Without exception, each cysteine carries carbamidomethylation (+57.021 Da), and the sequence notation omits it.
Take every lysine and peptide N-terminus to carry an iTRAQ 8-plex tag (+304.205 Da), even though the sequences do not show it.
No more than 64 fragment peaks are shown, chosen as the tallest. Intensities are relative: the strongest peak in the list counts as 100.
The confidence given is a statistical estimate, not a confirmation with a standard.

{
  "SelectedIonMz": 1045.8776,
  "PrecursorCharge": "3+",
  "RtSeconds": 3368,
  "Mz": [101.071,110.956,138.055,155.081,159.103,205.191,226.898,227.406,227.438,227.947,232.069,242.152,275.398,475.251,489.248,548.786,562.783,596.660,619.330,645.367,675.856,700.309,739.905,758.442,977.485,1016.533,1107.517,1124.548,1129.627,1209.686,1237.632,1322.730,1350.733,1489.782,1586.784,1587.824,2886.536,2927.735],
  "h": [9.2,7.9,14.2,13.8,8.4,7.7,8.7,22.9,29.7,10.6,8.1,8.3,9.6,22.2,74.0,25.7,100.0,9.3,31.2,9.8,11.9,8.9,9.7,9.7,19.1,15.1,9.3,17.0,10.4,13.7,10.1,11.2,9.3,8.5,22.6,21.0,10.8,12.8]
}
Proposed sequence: RGDESQFLLQAPGSSELEELTAQVAR
ID confidence: highly likely, 90%
Modified residues: only the fixed ones; Elemental formula: C127[13C]7H219N38[15N]O47; Monoisotopic mass: 3134.6151 Da; Error: -1.3 ppm; Bond coverage: 10 of 25; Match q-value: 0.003; Observed mass: 3134.611 Da; Order not shown by the fragments: R1-Q6, P12-E16, T21-R26
Fragment assignments:
ion	m/z
y6	645.367
y7	758.442
y9	1016.533
y10	1129.627
y15	1586.784
b6	977.485
b6²⁺	489.248
b7	1124.548
b7²⁺	562.783
b8	1237.632
b8²⁺	619.330
b9	1350.733
b10²⁺	739.905
b7-NH3	1107.517
a9	1322.730
internal-PG	155.081
imm Q	101.071

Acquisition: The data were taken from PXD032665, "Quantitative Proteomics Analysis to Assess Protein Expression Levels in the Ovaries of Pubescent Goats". The sample was sourced from Capra hircus. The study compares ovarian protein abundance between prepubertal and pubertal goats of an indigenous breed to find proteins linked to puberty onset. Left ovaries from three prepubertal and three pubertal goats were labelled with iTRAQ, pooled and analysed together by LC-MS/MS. Sample details: strain: Anhui white goat; material: ovary; itraq mix: prepubertal and pubertal ovaries. Digestion: trypsin. The instrument in this experiment was Q Exactive HF.